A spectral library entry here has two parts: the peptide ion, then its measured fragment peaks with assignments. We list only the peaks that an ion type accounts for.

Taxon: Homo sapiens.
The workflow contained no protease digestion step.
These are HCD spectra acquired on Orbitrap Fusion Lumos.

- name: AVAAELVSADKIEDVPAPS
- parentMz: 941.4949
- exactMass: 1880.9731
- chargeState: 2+
Mass|Rel. Int. %|annotation
171.112|3|b2
203.102|100|y2
242.149|3|b3
274.140|4|y3
371.192|31|y4
442.228|4|b5
555.311|18|b6
654.382|7|b7
927.476|4|b10
1168.660|9|b12
1412.720|17|b14
1511.786|14|b15
1679.884|10|b17
END
Conf.: 99%

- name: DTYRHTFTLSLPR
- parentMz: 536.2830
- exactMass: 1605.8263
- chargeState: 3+
Mass|Rel. Int. %|annotation
120.080|29|imm. F
136.076|14|imm. Y
173.128|7|int LS-CO
187.144|20|int TL-CO
189.087|10|a2
201.123|7|int LS
215.138|7|int TL
221.128|12|int TF-CO
249.123|7|int TF
255.144|10|y2-NH3
272.171|15|y2
337.155|18|b5++
378.674|22|b6-H2O++
385.254|10|y3
387.679|36|b6++
452.207|10|b7-H2O++
461.213|17|b7++
472.287|88|y4
502.732|38|b8-H2O++
511.737|19|b8++
530.278|52|p-H2O+++
585.372|55|y5
602.793|7|b10-H2O++
673.305|32|b5
686.419|100|y6
695.882|20|y11++
746.359|7|a6
774.348|10|b6
833.488|26|y7
921.415|7|b7
934.536|7|y8
1004.461|7|b8-H2O
1022.471|7|b8
1023.482|7|b8 13C
END
Conf.: 99%

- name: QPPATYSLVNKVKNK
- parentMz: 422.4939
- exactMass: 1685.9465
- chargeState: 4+
Mass|Rel. Int. %|annotation
129.102|80|y1-H2O
130.086|16|y1-NH3
136.075|100|imm. Y
147.112|12|y1
208.108|27|b2-H2O
209.092|30|b2-NH3
226.118|13|b2
244.129|5|y2-NH3
252.134|9|int PAT-H2O
261.155|15|y2
270.144|10|int PAT
306.144|4|b3-NH3
342.213|8|int VNK
365.731|11|y6++
376.197|13|b4-H2O
389.250|7|y3
415.266|32|y7++
471.807|18|y8++
477.246|25|b5-H2O
487.951|4|y13+++
488.320|8|y4
495.254|4|b5
515.323|56|y9++
596.854|18|y10++
616.414|10|y5
713.432|4|y6-NH3
730.457|25|y6
829.525|21|y7
END
Conf.: 99%